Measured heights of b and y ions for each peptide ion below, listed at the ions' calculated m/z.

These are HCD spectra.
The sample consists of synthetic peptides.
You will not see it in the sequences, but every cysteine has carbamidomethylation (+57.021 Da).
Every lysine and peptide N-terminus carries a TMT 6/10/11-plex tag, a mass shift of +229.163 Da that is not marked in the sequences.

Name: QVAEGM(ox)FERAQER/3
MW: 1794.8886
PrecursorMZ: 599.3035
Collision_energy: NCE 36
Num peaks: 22
120.081 509 imm(F)
175.119 759 y1
252.132 20 y4 2+
304.162 40 y2
330.183 260 y5 2+
358.229 310 b1
394.704 50 y6 2+
432.220 60 y3
457.297 270 b2
468.238 130 y7 2+
503.257 250 y4
528.334 310 b3
570.267 140 y9 2+
647.327 40 b9 2+
657.377 420 b4
659.358 50 y5
714.398 400 b5
719.841 40 y12 2+
746.874 70 b11 2+
788.401 999 y6
811.396 180 b12 2+
861.434 100 b6

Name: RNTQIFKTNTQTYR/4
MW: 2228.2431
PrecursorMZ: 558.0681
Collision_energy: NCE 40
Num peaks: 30
175.119 999 y1
193.639 176 b1 2+
250.661 176 b2 2+
301.185 118 b3 2+
338.182 176 y2
365.214 529 b4 2+
386.271 176 b1
421.756 235 b5 2+
439.230 294 y3
449.615 176 b7 3+
483.298 353 b8 3+
495.290 176 b6 2+
521.312 529 b9 3+
554.995 294 b10 3+
567.289 235 y4
597.681 411 b11 3+
601.362 235 b3
620.846 353 y8 2+
631.363 176 b12 3+
668.336 353 y5
685.718 294 b13 3+
694.380 764 y9 2+
729.421 176 b4
750.922 353 y10 2+
781.464 59 b9 2+
782.379 235 y6
842.505 118 b5
865.475 59 y12 2+
883.427 353 y7
989.573 59 b6

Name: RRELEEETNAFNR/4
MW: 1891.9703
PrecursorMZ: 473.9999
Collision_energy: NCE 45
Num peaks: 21
175.119 839 y1
181.462 30 b2 3+
224.477 230 b3 3+
262.171 60 b4 3+
271.690 430 b2 2+
289.162 999 y2
305.185 280 b5 3+
336.211 140 b3 2+
348.200 260 b6 3+
386.271 70 b1
391.214 110 b7 3+
392.753 170 b4 2+
436.230 859 y3
457.274 649 b5 2+
507.267 549 y4
521.796 639 b6 2+
586.317 270 b7 2+
621.310 220 y5
636.841 30 b8 2+
693.862 80 b9 2+
722.358 30 y6

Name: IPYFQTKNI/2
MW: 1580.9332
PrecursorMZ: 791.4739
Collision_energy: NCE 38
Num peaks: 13
343.254 999 b1
440.307 20 b2
603.403 140 y3
620.350 50 y8 2+
668.905 30 b7 2+
704.450 170 y4
725.927 30 b8 2+
750.439 30 b4
832.509 100 y5
878.497 30 b5
979.577 140 y6
1142.641 50 y7
1239.693 559 y8